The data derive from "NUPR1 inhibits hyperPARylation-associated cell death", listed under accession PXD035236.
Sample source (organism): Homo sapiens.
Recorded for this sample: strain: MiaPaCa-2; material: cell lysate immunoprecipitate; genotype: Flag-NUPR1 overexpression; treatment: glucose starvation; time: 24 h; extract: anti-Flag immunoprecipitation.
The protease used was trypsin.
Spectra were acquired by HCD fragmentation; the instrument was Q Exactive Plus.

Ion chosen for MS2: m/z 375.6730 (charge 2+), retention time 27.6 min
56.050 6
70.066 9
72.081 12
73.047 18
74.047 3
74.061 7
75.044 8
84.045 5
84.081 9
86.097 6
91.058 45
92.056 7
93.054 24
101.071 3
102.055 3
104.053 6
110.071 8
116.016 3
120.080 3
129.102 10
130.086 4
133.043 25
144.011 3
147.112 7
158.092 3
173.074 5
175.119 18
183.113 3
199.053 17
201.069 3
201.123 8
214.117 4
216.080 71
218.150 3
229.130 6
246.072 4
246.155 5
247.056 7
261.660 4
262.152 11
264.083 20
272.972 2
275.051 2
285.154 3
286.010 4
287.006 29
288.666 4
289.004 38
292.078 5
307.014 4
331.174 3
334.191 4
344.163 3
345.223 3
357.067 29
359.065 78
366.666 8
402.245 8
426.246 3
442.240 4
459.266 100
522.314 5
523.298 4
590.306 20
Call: C[Carbamidomethyl]MGGVAR, confident
Precursor mass error: +0.2 ppm | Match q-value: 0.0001 | Measured neutral mass: 749.331 Da
Peak identities: {"175.119": "y1", "246.155": "y2", "345.223": "y3", "402.245": "y4", "459.266": "y5", "590.306": "y6", "292.078": "b2", "158.092": "y1-17", "229.130": "y2-17", "442.240": "y5-17", "133.043": "a1", "264.083": "a2", "366.666": "precursor-18^2+", "214.117": "int(GGV)", "285.154": "int(GGVA)", "72.081": "imm. V", "104.053": "imm. M"}